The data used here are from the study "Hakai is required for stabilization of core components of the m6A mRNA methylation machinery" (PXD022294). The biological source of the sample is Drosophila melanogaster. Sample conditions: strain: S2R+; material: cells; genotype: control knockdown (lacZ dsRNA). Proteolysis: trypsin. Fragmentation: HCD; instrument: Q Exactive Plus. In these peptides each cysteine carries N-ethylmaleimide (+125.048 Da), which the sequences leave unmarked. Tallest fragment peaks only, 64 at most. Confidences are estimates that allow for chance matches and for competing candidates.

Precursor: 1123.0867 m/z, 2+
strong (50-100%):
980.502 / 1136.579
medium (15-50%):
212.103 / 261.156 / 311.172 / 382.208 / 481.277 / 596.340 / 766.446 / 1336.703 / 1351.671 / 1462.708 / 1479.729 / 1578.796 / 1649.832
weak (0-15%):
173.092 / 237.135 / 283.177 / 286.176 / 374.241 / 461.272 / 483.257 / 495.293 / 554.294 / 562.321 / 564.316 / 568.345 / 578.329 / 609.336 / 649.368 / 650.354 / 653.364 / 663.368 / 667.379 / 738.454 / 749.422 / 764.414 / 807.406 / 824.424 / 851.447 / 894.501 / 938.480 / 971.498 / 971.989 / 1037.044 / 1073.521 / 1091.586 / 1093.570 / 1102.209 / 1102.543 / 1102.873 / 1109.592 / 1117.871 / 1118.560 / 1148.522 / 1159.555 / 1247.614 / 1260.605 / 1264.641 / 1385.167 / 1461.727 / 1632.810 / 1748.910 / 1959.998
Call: TALPNVAVQSQPTSSTTTSIGGK (prob. 99%)
Bonds covered: 17 of 22
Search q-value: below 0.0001
Taxon: Drosophila melanogaster
Order taken from the database: T1-A2, P4-N5, P12-T13, G21-K23
Fragment ions:
- 1136.579: y12
- 980.502: y20++
- 1479.729: y15
- 1351.671: y14
- 1649.832: y17
- 1578.796: y16
- 311.172: internal PNV
- 261.156: y3
- 1462.708: y15-NH3
- 212.103: internal PN
- 596.340: b6
- 481.277: internal PNVAV
- 382.208: internal PNVA
- 766.446: b8
- 971.989: y20-NH3++
- 1264.641: y13
- 667.379: b7
- 609.336: internal PNVAVQ
- 461.272: y5
- 1247.614: y13-NH3
- 1037.044: y21++
- 971.498: y20-H2O++
- 650.354: b7-NH3
- 1959.998: y20
- 1118.560: y12-H2O
- 173.092: b2
- 851.447: y9
- 894.501: b9
- 374.241: y4
- 764.414: y8
- 562.321: y6
- 1748.910: y18
- 568.345: a6
- 1461.727: y15-H2O
- 938.480: y10
- 649.368: b7-H2O
- 1091.586: b11-H2O
- 1109.592: b11
- 286.176: b3
- 738.454: a8
- 663.368: y7
- 749.422: b8-NH3
- 1632.810: y17-NH3
- 578.329: b6-H2O